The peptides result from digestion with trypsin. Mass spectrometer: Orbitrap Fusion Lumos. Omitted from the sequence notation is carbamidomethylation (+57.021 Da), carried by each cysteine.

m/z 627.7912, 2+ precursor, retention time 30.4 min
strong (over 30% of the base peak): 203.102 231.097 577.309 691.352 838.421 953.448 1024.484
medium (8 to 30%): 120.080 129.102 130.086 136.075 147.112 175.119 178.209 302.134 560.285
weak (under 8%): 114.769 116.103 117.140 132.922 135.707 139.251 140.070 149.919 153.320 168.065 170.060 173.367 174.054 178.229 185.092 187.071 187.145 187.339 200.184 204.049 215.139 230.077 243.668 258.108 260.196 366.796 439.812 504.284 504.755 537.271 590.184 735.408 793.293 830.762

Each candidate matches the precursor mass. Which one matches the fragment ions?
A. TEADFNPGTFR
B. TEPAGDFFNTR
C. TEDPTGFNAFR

A
Matched b and y ions by option: 8 for A, 4 for B and 3 for C.

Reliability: high, 99%
Fragment ions:
y1+	175.119
y5+	577.309
y6+	691.352
y7+	838.421
y8+	953.448
y9+	1024.484
b2+	231.097
b3+	302.134
y5-NH3+	560.285
a2+	203.102
internal-AD	187.071
imm(F)	120.080